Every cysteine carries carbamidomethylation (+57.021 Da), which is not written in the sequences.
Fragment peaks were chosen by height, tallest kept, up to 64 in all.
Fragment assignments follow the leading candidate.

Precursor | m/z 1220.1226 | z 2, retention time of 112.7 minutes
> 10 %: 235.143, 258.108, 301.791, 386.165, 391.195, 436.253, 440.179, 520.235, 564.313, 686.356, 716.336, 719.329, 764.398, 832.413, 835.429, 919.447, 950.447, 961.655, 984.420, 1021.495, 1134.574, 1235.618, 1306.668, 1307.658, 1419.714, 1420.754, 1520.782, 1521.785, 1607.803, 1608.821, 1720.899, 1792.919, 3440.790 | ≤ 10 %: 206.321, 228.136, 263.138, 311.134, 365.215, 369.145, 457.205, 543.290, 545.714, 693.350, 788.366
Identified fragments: y3 (365.215), y4 (436.253), y5 (564.313), y6 (693.350), y7 (764.398), y8 (835.429), y9 (950.447), y10 (1021.495), y11 (1134.574), y12 (1235.618), y13 (1306.668), y15 (1520.782), y16 (1607.803), y17 (1720.899), b2 (263.138), b3 (391.195), b4 (520.235), b6 (719.329), b7 (832.413), b8 (919.447), a2 (235.143), internal-QE (258.108), internal-QEQ (386.165), y15 iso1 (1521.785)
Putative IDs: {"YVQEQALSTIATIADAAEQAFAK": "99%"}
Mods: none
Formula: C108H171N27O37
Error: -0.9 ppm
Share of listed intensity explained: 57%
Cleavages seen: 17 of 22
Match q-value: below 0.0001
Protein: Importin N-terminal domain-containing protein (SMACR_03526, A0A8S9A677)
Position in protein: 511-533
Organism: Sordaria macrospora
Residues whose order the peaks leave open: Y1-V2, Q5-A6, T9-I10, F21-K23

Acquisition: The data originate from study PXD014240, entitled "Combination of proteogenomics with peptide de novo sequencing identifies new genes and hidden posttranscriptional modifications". The sample was prepared from Sordaria macrospora. Experimental condition: strain: R19027 (wild type); genotype: wild type; genome: PRJNA391581; material: mycelium; time: 7 days; medium: BMM liquid medium; method: trypsin digestion, pH 8. The proteins were cleaved with trypsin.